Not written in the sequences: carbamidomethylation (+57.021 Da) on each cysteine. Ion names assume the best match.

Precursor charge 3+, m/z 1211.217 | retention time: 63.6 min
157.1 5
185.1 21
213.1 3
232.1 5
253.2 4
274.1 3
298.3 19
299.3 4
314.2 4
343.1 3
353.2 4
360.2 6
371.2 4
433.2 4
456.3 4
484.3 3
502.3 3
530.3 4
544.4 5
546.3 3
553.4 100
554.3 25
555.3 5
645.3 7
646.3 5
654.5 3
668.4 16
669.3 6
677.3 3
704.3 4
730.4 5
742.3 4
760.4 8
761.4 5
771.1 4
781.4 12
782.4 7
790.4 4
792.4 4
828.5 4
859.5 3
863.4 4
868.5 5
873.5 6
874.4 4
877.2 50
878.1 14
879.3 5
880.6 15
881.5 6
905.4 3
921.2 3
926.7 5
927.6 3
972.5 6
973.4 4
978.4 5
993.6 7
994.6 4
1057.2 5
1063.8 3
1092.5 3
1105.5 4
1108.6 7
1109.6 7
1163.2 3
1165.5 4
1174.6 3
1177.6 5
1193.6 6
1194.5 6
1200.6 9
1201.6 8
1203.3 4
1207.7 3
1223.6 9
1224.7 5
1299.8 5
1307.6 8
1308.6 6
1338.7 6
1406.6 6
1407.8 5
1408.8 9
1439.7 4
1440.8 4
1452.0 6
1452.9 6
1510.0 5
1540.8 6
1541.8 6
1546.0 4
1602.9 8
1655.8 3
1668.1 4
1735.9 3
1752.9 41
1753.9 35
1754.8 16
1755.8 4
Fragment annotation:
- 185.1: b2
- 232.1: y2
- 298.3: b3
- 456.3: y4
- 544.4: b5
- 553.4: y5
- 554.3: y5 isotope
- 668.4: y6
- 669.3: y6 isotope
- 730.4: b7
- 760.4: b15^2+
- 781.4: y7
- 782.4: y7 isotope
- 877.2: y16^2+
- 880.6: y8
- 881.5: y8 isotope
- 926.7: y17^2+
- 993.6: y9
- 994.6: y9 isotope
- 1057.2: y19^2+
- 1105.5: b11
- 1108.6: y10
- 1163.2: y21^2+
- 1174.6: b12-H2O
- 1223.6: y11
- 1224.7: y11 isotope
- 1299.8: y24^2+
- 1307.6: b13
- 1308.6: b13 isotope
- 1338.7: y12
- 1406.6: b14
- 1407.8: b14 isotope
- 1439.7: y13
- 1440.8: y13 isotope
- 1540.8: y14
- 1541.8: y14 isotope
- 1655.8: y15
- 1752.9: y16
- 1753.9: y16 isotope
Call: LALMDADSGCASDVLCTVPDTTDDDIVLDPSHGR
Confidence: secure
Other possibilities: none
Modified residues: only the fixed ones | From protein: EngB-type G domain-containing protein (Tb07.22O10.800, Q57XL1) | Position in protein: 39-72 | Organism: Trypanosoma brucei | Precursor neutral mass: 3630.629 Da | Residues the ladder does not order: L1-A2, M4-D5, A6-D7, S8-C10, S12-D13, C16-T17, S31-H32, G33-R34

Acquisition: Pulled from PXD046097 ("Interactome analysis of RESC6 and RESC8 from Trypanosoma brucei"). Species: Trypanosoma brucei. Biotin labelling (100 µM, 20 min), mitochondrial isolation, streptavidin bead pulldown, SDS-aided on-bead precipitation and trypsin digestion; nano-LC on a 65 cm CSH C18 column, Orbitrap Fusion Lumos, DDA with HCD and ion trap MS2. Experimental condition: strain: procyclic form 29-13; material: mitochondrial extract; extract: streptavidin pulldown of biotinylated proteins; genotype: RESC6-TurboID, RESC14 RNAi. The sample was digested using trypsin. Note that the data were acquired on Orbitrap Fusion Lumos with HCD fragmentation. Fragment m/z values are accurate only to about 0.5.